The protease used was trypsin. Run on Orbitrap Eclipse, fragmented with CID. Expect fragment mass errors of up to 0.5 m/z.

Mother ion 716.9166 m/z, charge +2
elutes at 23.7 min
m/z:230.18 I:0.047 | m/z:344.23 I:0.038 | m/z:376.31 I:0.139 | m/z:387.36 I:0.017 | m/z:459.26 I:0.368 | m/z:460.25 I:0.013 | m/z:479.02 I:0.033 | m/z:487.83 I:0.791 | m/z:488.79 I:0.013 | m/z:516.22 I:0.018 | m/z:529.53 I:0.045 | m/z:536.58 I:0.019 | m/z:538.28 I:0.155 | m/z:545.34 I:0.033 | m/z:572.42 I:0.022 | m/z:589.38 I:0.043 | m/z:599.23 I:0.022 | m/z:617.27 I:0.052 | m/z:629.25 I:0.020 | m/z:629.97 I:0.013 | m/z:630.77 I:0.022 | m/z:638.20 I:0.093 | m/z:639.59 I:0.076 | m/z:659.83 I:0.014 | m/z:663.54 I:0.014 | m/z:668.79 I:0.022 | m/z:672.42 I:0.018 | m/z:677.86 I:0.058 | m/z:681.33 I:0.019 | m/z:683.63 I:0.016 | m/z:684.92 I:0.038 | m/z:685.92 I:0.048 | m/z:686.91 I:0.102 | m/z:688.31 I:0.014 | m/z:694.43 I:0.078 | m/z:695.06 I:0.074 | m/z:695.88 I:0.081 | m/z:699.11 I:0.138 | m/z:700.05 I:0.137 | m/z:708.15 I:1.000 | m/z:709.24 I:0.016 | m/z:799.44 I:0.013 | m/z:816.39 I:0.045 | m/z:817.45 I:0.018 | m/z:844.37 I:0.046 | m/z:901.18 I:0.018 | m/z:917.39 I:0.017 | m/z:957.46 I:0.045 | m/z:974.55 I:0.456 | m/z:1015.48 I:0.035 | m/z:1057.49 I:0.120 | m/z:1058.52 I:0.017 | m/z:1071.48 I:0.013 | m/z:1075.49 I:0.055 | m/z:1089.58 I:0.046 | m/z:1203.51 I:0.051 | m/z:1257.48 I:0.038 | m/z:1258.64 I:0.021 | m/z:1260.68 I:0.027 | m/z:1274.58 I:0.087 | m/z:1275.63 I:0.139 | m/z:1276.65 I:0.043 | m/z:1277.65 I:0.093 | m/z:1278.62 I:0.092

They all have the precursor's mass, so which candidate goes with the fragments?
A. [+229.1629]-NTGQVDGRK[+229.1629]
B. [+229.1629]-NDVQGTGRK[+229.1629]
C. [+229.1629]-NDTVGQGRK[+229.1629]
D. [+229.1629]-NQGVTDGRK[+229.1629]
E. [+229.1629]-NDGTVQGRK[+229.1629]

Chosen: E ([+229.1629]-NDGTVQGRK[+229.1629]). For the b and y ions, the match counts are 10 for A, 13 for B, 14 for C, 9 for D and 16 for E.

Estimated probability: 99%
Ion assignments:
376.31: y1
589.38: y3
974.55: y7
487.83: y7++
1089.58: y8
545.34: y8++
344.23: b1
459.26: b2
516.22: b3
617.27: b4
844.37: b6
1057.49: b8
572.42: y3-NH3
957.46: y7-NH3
599.23: b4-H2O
708.15: parent-H2O++
460.25: b2 isotope
1058.52: b8 isotope